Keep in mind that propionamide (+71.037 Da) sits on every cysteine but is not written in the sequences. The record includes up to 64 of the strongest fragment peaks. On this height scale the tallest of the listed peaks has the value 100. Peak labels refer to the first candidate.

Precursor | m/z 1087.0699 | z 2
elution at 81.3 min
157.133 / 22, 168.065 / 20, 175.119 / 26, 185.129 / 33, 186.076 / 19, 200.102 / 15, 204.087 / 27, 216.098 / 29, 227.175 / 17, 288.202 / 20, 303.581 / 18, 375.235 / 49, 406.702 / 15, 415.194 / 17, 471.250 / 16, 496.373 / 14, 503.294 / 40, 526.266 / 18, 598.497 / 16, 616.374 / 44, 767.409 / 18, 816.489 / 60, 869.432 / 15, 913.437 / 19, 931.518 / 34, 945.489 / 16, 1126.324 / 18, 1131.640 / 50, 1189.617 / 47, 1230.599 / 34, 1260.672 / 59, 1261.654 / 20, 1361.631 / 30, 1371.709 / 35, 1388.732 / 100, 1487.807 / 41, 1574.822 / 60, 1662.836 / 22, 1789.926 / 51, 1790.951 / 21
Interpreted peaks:
a2: 157.13
y1: 175.12
b2: 185.13
AQ internal: 200.10
QS internal: 216.10
LL internal: 227.18
y2: 288.20
y3: 375.24
AQSQ internal: 415.19
b5: 471.25
y4: 503.29
y5: 616.37
b8-18: 767.41
y7: 816.49
y8: 931.52
y10: 1131.64
y11: 1260.67
y12-17: 1371.71
y12: 1388.73
y13: 1487.81
y14: 1574.82
y16: 1789.93
Best hit: AIAQSQSVQESLDSLLQSIR
ID confidence: 90%
Modified residues: none; Elemental formula: C91H157N27O34; Explained intensity: 68%; Bond coverage: 15 of 19; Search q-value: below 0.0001; Neutral mass: 2172.125 Da; Residues whose order the peaks leave open: A1-I2, A3-Q4, S11-L12, S14-L15

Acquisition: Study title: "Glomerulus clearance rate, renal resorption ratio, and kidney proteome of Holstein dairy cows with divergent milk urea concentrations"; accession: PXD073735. Sample source (organism): Bos taurus. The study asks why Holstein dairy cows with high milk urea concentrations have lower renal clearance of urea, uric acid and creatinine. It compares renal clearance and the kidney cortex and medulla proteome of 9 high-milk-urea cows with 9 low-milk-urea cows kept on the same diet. Sample details: strain: German Holstein; material: kidney cortex and medulla; medium: total mixed ration, 15% crude protein. Peptides were generated by digestion with trypsin. Acquisition was done on Q Exactive HF.